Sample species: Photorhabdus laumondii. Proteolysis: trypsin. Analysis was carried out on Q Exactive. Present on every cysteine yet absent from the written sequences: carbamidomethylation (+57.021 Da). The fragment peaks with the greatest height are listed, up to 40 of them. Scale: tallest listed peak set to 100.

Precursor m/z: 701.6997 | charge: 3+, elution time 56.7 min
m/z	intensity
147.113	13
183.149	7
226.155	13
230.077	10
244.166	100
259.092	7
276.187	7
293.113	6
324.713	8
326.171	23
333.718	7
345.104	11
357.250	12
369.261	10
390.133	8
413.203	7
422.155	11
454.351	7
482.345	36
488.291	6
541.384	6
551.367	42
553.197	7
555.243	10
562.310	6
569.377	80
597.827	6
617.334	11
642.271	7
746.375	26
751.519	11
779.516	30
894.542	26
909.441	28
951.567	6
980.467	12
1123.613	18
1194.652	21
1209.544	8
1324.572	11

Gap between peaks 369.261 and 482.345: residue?
It works out to 113.084, which fits leucine or isoleucine (L/I) (residue mass 113.084).

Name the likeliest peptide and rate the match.
  RLVISPLDGGDAYEEMIPK (99%)

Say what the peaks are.
y1 147.113
y2-H2O 226.155
int. DGG 230.077
y2 244.166
int. EE 259.092
b5-H2O²⁺ 276.187
int. YE 293.113
b6-H2O²⁺ 324.713
int. PLD 326.171
b6²⁺ 333.718
int. DGGD 345.104
y3 357.250
b3 369.261
int. EEM 390.133
int. SPLD 413.203
int. YEE 422.155
a4 454.351
b4 482.345
y4 488.291
a5 541.384
b5-H2O 551.367
int. YEEM 553.197
int. PLDGGD 555.243
b11²⁺ 562.310
b5 569.377
b12²⁺ 597.827
y5 617.334
y6 746.375
a7 751.519
b7 779.516
b8 894.542
y7 909.441
b9 951.567
y8 980.467
b11 1123.613
b12 1194.652
y11 1209.544
y12 1324.572

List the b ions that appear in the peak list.
b3, b4, b5, b6, b7, b8, b9, b11 and b12.

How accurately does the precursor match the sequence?
The error is +2.6 ppm relative to the theoretical m/z of 701.6979.

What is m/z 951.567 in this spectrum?
The ion b9 accounts for m/z 951.567: the first 9 residues (RLVISPLDG), charge 1+.